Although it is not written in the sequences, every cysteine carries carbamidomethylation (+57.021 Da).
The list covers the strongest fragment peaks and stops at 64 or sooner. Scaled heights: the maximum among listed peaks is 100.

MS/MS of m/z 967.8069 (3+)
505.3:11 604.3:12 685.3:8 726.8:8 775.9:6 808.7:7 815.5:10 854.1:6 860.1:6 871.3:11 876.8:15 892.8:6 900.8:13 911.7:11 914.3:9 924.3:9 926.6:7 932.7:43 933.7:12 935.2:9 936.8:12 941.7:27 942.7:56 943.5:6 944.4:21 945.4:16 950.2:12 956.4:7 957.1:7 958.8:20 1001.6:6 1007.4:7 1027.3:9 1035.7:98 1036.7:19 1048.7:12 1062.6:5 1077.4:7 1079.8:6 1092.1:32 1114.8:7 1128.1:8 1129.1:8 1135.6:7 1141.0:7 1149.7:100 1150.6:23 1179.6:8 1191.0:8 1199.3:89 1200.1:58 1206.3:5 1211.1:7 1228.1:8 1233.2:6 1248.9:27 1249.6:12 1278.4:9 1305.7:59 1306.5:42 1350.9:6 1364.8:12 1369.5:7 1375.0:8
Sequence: YQNVVDIWNNATDEVTDALLSHLDR, 99%
Modified residues: none | Molecular formula: C126H193N35O44 | Monoisotopic mass: 2900.3941 Da | Backbone bonds with an ion: 9 of 24 | Observed mass: 2900.399 Da | Order taken from the database: N9-D17, A18-R25
Interpreted peaks: y20^2 (1149.7) | y18^2 (1035.7) | y21^2 (1199.3) | y23^2 (1305.7) | y17^2 (942.7) | y19^2 (1092.1) | y22^2 (1248.9) | b5 (604.3) | b4 (505.3) | b7-17 (815.5) | y8 (924.3) | y24^2 (1369.5) | b8-17 (1001.6)

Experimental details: The sample was taken from Eubacterium limosum. Cells lysed (RIPA, urea/thiourea), TCA precipitated, reduced, alkylated, trypsin digested; online 2D LC (high-pH C18 in 8 fractions, then low-pH C18) on Orbitrap Fusion, data-dependent MS/MS. Recorded for this sample: strain: ATCC 8486; genome: CP019962.1; material: cells; treatment: gamma-butyrobetaine as growth substrate; dose: 50 mM; medium: defined anaerobic low salt medium. Digestion enzyme: trypsin. MS/MS acquired on Orbitrap Fusion. Fragment tolerance: 0.5 m/z.